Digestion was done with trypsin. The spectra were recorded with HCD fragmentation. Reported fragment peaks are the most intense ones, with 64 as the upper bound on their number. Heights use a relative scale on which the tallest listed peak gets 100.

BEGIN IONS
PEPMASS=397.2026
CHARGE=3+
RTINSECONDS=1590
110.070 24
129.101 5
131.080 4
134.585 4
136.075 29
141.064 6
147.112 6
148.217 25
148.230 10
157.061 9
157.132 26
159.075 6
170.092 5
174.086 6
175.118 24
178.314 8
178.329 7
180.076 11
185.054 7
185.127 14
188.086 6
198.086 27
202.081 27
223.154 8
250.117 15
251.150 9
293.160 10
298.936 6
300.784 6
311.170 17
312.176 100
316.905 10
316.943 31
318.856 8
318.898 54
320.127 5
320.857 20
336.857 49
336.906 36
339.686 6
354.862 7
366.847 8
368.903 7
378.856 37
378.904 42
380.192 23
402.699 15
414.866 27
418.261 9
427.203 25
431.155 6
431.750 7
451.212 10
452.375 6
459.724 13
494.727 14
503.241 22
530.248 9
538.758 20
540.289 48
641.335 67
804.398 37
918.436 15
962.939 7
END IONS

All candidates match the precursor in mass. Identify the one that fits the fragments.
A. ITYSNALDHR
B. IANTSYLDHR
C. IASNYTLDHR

C = IASNYTLDHR.

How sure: 99%
Fragment ions: H immonium (110.070), AS-28 internal (131.080), Y immonium (136.075), AS-18 internal (141.064), a2 (157.132), AS internal (159.075), SN-28 internal (174.086), y1 (175.118), b2 (185.127), SN internal (202.081), y2 (312.176), y6(2+) (402.699), y3 (427.203), y7-17(2+) (451.212), y7(2+) (459.724), y8-17(2+) (494.727), y8(2+) (503.241), y9-17(2+) (530.248), y9(2+) (538.758), y4 (540.289), y5 (641.335), y6 (804.398), y7 (918.436)